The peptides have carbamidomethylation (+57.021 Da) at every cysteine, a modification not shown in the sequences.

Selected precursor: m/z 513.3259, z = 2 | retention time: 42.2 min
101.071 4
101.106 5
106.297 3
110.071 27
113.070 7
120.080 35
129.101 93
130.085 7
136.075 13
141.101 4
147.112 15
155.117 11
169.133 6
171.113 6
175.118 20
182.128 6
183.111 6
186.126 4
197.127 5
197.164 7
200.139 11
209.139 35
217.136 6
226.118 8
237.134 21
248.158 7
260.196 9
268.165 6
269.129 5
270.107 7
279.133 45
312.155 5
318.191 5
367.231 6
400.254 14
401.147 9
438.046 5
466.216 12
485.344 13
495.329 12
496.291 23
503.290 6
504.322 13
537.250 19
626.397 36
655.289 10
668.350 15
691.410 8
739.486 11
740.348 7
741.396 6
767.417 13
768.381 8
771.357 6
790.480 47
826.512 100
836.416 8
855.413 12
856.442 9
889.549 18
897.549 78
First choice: KASLLPLQR - high, 99%
Chemical formula: C46H84N14O12; Monoisotopic mass: 1024.6393 Da; Backbone bonds with an ion: 5 of 8; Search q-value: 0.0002; From protein: Ankyrin repeat domain-containing protein 33B (ANKRD33B, A6NCL7); Location: 403-411; Neutral mass: 1024.637 Da; Order not fixed by the main ion series: L5-Q8
Fragment assignments:
101.071 4 Q immonium
101.106 5 a1
106.297 3 unassigned
110.071 27 unassigned
113.070 7 unassigned
120.080 35 unassigned
129.101 93 unassigned
130.085 7 unassigned
136.075 13 unassigned
141.101 4 unassigned
147.112 15 unassigned
155.117 11 unassigned
169.133 6 unassigned
171.113 6 unassigned
175.118 20 y1
182.128 6 b2-H2O
183.111 6 b2-NH3
186.126 4 unassigned
197.127 5 unassigned
197.164 7 unassigned
200.139 11 b2
209.139 35 unassigned
217.136 6 unassigned
226.118 8 unassigned
237.134 21 unassigned
248.158 7 unassigned
260.196 9 unassigned
268.165 6 unassigned
269.129 5 unassigned
270.107 7 unassigned
279.133 45 unassigned
312.155 5 unassigned
318.191 5 unassigned
367.231 6 unassigned
400.254 14 b4
401.147 9 unassigned
438.046 5 unassigned
466.216 12 unassigned
485.344 13 unassigned
495.329 12 b5-H2O
496.291 23 y4-NH3
503.290 6 unassigned
504.322 13 precursor-H2O^2
537.250 19 unassigned
626.397 36 y5
655.289 10 unassigned
668.350 15 unassigned
691.410 8 unassigned
739.486 11 y6
740.348 7 unassigned
741.396 6 unassigned
767.417 13 unassigned
768.381 8 unassigned
771.357 6 unassigned
790.480 47 unassigned
826.512 100 y7
836.416 8 unassigned
855.413 12 unassigned
856.442 9 unassigned
889.549 18 unassigned
897.549 78 y8

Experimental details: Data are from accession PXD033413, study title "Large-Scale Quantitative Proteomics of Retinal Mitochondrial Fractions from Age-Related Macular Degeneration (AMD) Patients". Source organism: Homo sapiens. The sample: material: retinal pigment epithelium, organelle-enriched fraction; clinical group: early AMD (Minnesota Grading System stage 2). Digestion: trypsin. Spectra from Orbitrap Fusion Lumos.